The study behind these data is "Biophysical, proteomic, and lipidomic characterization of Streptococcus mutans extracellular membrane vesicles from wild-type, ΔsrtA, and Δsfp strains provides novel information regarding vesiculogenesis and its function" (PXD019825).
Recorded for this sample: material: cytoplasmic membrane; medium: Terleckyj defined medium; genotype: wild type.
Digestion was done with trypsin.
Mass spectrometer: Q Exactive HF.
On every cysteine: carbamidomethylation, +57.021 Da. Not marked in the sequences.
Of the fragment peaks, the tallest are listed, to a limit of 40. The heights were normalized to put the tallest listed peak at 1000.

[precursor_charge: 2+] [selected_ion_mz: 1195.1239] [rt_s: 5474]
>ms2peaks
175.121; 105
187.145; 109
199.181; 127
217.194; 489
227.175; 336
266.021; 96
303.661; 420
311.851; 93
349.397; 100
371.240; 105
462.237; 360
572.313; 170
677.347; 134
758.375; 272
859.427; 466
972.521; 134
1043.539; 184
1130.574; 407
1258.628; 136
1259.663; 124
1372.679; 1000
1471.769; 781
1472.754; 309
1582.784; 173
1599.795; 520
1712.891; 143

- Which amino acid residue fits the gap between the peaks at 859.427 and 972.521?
  Spacing 113.094 -> leucine or isoleucine (L/I), residue mass 113.084.

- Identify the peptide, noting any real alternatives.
  IIFSTDLQVNQSALTGESNPVR, 0.99

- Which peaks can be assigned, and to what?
  y13+ at 1372.679; y14+ at 1471.769; y15+ at 1599.795; y8+ at 859.427; y11+ at 1130.574; b2+ at 227.175; y7+ at 758.375; y10+ at 1043.539; y15-NH3+ at 1582.784; y5+ at 572.313; y16+ at 1712.891; y12+ at 1258.628; b6+ at 677.347; y9+ at 972.521; a2+ at 199.181; b11+ at 1259.663; y1+ at 175.121; y3+ at 371.240

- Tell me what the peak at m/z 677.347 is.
  The peak at m/z 677.347 is assigned to b6+, which represents the first 6 residues (IIFSTD), charge 1+.

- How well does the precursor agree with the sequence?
  By calculation the m/z is 1195.1215, which means an error of +2.0 ppm.

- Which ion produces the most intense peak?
  Identity of m/z 1372.679: y13+ - the last 13 residues (NQSALTGESNPVR), charge 1+.